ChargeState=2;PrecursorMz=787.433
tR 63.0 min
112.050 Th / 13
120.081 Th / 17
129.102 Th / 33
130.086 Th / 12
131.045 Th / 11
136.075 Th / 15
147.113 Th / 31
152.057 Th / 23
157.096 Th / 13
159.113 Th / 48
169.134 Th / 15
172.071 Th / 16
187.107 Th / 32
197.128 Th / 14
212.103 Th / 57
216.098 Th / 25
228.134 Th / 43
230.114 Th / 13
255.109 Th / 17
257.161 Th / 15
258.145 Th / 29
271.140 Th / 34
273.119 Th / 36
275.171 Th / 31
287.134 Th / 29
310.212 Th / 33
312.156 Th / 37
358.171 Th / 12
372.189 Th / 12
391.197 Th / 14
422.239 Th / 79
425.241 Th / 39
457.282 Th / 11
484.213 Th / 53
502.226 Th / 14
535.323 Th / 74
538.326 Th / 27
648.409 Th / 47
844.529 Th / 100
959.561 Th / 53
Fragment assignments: 120.081 = immonium F; 129.102 = y1-18; 130.086 = y1-17; 131.045 = b1; 147.113 = y1; 157.096 = int. VG; 169.134 = int. PV-28; 172.071 = int. GN; 197.128 = int. PV; 212.103 = b2-18; 216.098 = int. NT; 230.114 = b2; 255.109 = int. GNT-18; 257.161 = y2-18; 258.145 = y2-17; 271.140 = int. VGN; 273.119 = int. GNT; 275.171 = y2; 287.134 = b3; 310.212 = int. PVI; 312.156 = int. DPV; 372.189 = int. VGNT; 422.239 = y3; 425.241 = int. IDPV; 484.213 = b5-18; 502.226 = b5; 535.323 = y4; 648.409 = y5; 844.529 = y7; 959.561 = y8
Proposed sequence: (+43.01)-SVGNTIDPVILFQK
Estimated confidence: 0.99
Chemical formula: C71H116N18O22 | Monoisotopic mass: 1572.8512 Da | Explained intensity: 81% | Cleavages seen: 11 of 13 | From protein: Microtubule-associated protein 1B (MAP1B, P46821) | Residues: 401-414 | Protein's organism: Homo sapiens | Observed mass: 1572.851 Da

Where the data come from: The specimen is from Homo sapiens. Experimental condition: material: lung tissue; clinical group: lung squamous cell carcinoma tumor; method: label-free LC-MS/MS, Q Exactive, basic reversed-phase fractionation; fraction: bRPLC fraction 04. Enzyme used for proteolysis: trypsin. Fragmentation mode: HCD.